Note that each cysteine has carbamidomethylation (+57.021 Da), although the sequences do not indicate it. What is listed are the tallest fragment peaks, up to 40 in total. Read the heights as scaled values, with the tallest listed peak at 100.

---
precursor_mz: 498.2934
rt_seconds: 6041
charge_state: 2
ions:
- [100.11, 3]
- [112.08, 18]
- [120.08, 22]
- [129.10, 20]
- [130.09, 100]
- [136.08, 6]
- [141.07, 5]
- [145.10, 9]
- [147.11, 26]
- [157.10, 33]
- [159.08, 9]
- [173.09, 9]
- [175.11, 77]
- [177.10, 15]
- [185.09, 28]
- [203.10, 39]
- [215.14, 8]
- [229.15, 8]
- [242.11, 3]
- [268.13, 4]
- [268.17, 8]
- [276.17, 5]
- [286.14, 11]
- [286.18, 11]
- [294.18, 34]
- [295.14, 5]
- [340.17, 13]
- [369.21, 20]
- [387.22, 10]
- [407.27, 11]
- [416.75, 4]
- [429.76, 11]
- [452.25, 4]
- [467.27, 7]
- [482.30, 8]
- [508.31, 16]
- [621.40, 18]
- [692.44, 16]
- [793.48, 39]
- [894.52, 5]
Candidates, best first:
* TTTALTIFK: 99%
Mass error: +2.4 ppm | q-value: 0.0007 | Source protein: N-fatty-acyl-amino acid synthase/hydrolase PM20D1 (PM20D1, Q6GTS8) | Residues: 336-344 | Taxon: Homo sapiens | Precursor neutral mass: 994.572 Da | Stretches of unproven order: none
Ions assigned: 130.09 [y1-NH3+] | 175.11 [a2+] | 793.48 [y7+] | 203.10 [b2+] | 294.18 [y2+] | 185.09 [b2-H2O+] | 147.11 [y1+] | 120.08 [imm F] | 129.10 [y1-H2O+] | 621.40 [y5+] | 508.31 [y4+] | 692.44 [y6+] | 407.27 [y3+] | 286.18 [internal TAL] | 286.14 [b3-H2O+] | 387.22 [internal TTAL] | 145.10 [internal TA-CO] | 173.09 [internal TA] | 268.17 [internal TAL-H2O] | 215.14 [internal LT] | 276.17 [y2-H2O+] | 894.52 [y8+]

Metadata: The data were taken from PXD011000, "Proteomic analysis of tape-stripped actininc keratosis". Source species: Homo sapiens. The sample: material: skin stratum corneum (tape strip); clinical group: normal skin. Protein digestion was performed with trypsin. Mass spectrometer Q Exactive, fragmentation HCD.